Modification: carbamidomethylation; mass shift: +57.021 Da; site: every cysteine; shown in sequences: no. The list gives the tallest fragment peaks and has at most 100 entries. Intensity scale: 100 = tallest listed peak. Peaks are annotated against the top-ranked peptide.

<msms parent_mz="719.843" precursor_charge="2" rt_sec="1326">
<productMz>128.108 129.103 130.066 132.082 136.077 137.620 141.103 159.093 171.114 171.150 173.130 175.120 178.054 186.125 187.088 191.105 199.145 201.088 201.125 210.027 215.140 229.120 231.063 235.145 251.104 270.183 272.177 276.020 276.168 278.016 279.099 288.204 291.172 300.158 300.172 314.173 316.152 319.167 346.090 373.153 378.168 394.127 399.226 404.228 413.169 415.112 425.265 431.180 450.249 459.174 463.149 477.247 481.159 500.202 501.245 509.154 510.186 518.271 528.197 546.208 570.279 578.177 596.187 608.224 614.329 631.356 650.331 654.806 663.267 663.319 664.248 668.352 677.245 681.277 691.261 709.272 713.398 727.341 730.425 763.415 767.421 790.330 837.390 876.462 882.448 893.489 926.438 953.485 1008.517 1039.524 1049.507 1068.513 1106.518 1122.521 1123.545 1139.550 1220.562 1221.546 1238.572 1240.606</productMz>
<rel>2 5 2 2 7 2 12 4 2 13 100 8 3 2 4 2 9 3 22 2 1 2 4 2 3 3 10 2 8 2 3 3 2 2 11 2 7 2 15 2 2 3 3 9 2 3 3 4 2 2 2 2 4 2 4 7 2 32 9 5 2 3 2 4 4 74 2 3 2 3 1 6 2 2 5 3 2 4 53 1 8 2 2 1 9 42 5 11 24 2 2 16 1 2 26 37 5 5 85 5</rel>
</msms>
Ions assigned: 136.08 = imm. Y | 173.13 = a2 | 175.12 = y1 | 201.13 = b2 | 229.12 = internal ID | 231.06 = internal DD | 251.10 = internal DY-28 | 276.17 = y2 | 279.10 = internal DY | 316.15 = b3 | 346.09 = internal DDD | 378.17 = internal DYV | 394.13 = internal DDY | 404.23 = y3 | 413.17 = b4-18 | 431.18 = b4 | 459.17 = internal IDDD | 501.25 = y4-17 | 509.15 = internal DDDY | 518.27 = y4 | 528.20 = b5-18 | 546.21 = b5 | 614.33 = y5-17 | 631.36 = y5 | 681.28 = a6 | 691.26 = b6-18 | 709.27 = b6 | 713.40 = y6-17 | 730.43 = y6 | 790.33 = b7-18 | 876.46 = y7-17 | 893.49 = y7 | 1008.52 = y8 | 1106.52 = y9-17 | 1123.55 = y9 | 1220.56 = y10-18 | 1221.55 = y10-17 | 1238.57 = y10
Candidate peptides: {"SIDDDYVLNQTR": "very strong, 99%"}
Elemental formula: C60H95N17O24
Monoisotopic mass: 1437.6736 Da
Explained intensity: 69%
Cleavages seen: 10 of 11
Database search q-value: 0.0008

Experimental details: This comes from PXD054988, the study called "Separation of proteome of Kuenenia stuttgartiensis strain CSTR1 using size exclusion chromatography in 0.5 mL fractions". Derived from Candidatus Kuenenia stuttgartensis. Recorded for this sample: run type: fraction series; strain: CSTR1; material: cell extract; extract: size exclusion fraction F3 (0.5 mL); fraction: F3. The peptides result from digestion with trypsin. Fragment spectra were generated by HCD and measured on Orbitrap Fusion.